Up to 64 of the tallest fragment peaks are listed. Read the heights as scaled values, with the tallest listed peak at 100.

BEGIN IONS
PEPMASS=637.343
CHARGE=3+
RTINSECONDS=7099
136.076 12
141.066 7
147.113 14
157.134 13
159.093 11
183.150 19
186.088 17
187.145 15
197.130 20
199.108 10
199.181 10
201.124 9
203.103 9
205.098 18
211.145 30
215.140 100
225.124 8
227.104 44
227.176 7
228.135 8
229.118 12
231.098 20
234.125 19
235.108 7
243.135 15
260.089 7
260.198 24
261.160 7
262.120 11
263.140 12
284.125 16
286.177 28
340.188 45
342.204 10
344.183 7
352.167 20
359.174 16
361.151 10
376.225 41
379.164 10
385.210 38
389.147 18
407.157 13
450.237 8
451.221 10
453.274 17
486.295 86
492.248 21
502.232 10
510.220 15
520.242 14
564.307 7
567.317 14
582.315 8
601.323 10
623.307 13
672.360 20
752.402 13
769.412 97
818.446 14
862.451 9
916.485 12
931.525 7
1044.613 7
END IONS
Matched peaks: 215.140 -> a2+; 769.412 -> y7+; 486.295 -> y4+; 340.188 -> b3+; 227.104 -> internal PE; 385.210 -> y7++; 211.145 -> internal LP; 260.198 -> y2+; 672.360 -> y6+; 234.125 -> internal NF-CO; 183.150 -> internal LP-CO; 453.274 -> internal LPEL; 186.088 -> internal NA; 359.174 -> internal NFP; 284.125 -> internal PAD; 243.135 -> b2+; 510.220 -> internal PADPE; 567.317 -> internal PELIN; 147.113 -> y1+; 623.307 -> internal PADPEI; 916.485 -> y8+; 262.120 -> internal NF; 199.181 -> internal LI-CO; 451.221 -> b4-H2O+; 199.108 -> internal PE-CO; 601.323 -> y5+; 582.315 -> b5+; 225.124 -> b2-H2O+; 228.135 -> internal IN; 564.307 -> b5-H2O+; 227.176 -> internal LI
First choice: ELPELINANFPADPEIK, probability 0.99
Chemical formula: C87H136N20O28 | Calculated mass: 1908.9833 Da | Share of listed intensity explained: 63% | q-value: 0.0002 | Protein match: S-formylglutathione hydrolase (NEMVEDRAFT_v1g243067, A7S5U3) | Species: Nematostella vectensis

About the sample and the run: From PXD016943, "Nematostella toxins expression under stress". The sample was obtained from Nematostella vectensis. Protease: trypsin. Acquired on Q Exactive with HCD.